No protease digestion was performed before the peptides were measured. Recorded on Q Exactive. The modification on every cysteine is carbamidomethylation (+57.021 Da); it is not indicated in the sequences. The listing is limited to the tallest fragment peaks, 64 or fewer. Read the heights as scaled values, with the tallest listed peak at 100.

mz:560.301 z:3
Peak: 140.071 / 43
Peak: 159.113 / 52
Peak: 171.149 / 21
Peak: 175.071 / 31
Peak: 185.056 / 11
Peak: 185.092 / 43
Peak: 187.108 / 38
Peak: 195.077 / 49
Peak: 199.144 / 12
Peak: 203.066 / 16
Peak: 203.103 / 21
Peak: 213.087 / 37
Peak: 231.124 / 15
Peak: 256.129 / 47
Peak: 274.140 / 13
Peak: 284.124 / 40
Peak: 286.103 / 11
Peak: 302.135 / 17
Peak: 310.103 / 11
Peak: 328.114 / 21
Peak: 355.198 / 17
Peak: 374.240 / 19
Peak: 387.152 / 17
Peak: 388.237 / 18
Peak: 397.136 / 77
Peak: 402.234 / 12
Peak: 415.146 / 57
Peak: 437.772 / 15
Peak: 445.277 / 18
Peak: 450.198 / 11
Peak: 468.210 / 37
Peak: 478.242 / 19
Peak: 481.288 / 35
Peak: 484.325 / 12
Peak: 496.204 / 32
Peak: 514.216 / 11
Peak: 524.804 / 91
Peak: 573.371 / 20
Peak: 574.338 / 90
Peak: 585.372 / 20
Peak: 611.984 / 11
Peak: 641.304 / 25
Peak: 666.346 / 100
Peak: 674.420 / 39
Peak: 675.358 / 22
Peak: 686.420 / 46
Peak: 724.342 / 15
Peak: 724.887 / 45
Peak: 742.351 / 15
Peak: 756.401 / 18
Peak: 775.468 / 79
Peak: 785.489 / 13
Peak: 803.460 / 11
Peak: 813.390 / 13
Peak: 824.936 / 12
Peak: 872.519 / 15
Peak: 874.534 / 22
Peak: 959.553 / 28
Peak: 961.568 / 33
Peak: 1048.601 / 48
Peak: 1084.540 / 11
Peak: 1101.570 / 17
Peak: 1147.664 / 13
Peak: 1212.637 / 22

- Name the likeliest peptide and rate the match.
  ETDSVVSSVTTKAKGVA [0.99]

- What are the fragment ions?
  374.240 y4
445.277 y5
573.371 y6
674.420 y7
775.468 y8
388.237 y8²⁺
874.534 y9
437.772 y9²⁺
961.568 y10
481.288 y10²⁺
1048.601 y11
524.804 y11²⁺
1147.664 y12
574.338 y12²⁺
213.087 b2-H2O
328.114 b3-H2O
415.146 b4-H2O
514.216 b5-H2O
203.103 a2
256.129 internal-VSS-H2O
274.140 internal-VSS
284.124 internal-DSV-H2O
302.135 internal-DSV
402.234 internal-TTKA

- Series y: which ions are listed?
  y4, y5, y6, y7, y8, y9, y10, y11 and y12.

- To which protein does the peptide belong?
  P2X purinoceptor 4 (P2rx4, Q9JJX6, Mus musculus), residues 56 to 72.

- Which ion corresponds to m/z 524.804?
  Peak at m/z 524.804, assigned y11²⁺: the last 11 residues (SSVTTKAKGVA), charge 2+.